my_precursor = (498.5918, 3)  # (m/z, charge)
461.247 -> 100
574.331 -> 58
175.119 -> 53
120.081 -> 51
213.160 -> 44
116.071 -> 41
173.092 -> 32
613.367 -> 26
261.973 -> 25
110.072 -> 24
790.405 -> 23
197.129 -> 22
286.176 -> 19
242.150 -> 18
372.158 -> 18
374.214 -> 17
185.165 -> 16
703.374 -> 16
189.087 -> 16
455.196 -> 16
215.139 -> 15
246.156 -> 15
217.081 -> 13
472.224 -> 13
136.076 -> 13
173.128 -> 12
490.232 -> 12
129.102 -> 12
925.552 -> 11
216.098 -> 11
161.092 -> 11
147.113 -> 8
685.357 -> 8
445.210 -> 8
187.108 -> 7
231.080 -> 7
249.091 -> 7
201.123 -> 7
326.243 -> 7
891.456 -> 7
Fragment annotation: 175.119 = y1+ +R | 246.156 = y2+ +A | 374.214 = y3+ +Q | 461.247 = y4+ +S | 574.331 = y5+ +L | 703.374 = y6+ +E | 790.405 = y7+ +S | 891.456 = y8+ +T | 242.150 = b2+ +QL | 490.232 = b4+ +M(ox)T | 685.357 = y6-H2O+ | 372.158 = b3-NH3+ | 472.224 = b4-H2O+ | 161.092 = int. TS-CO | 173.128 = int. LS-CO | 189.087 = int. TS | 197.129 = int. TL-H2O | 201.123 = int. LS | 215.139 = int. TL | 216.098 = int. SQ | 217.081 = int. SE | 231.080 = int. M(ox)T-H2O | 249.091 = int. M(ox)T
Rank 1: QLM(ox)TLTSELSQAR [99%]
Mods: oxidation on M3
Calculated monoisotopic mass: 1492.7555 Da
Precursor mass error: -1.3 ppm
Intensity explained: 57%
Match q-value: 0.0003
Source protein: Ezrin (EZR, A0A8C0NG72)
Position in protein: 530-542
Neutral mass: 1492.754 Da
Order not fixed by the main ion series: Q1-L2, M3-T4

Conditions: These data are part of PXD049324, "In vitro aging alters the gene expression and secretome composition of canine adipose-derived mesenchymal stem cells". Source species: Canis lupus familiaris. Experimental condition: strain: adipose-derived mesenchymal stem cells; material: secretome (conditioned culture medium); health: healthy donor; medium: serum-free DMEM low glucose, 48 h; extract: TCA/deoxycholate protein precipitation, trypsin digest. Digestion: trypsin. Instrument: Q Exactive Plus.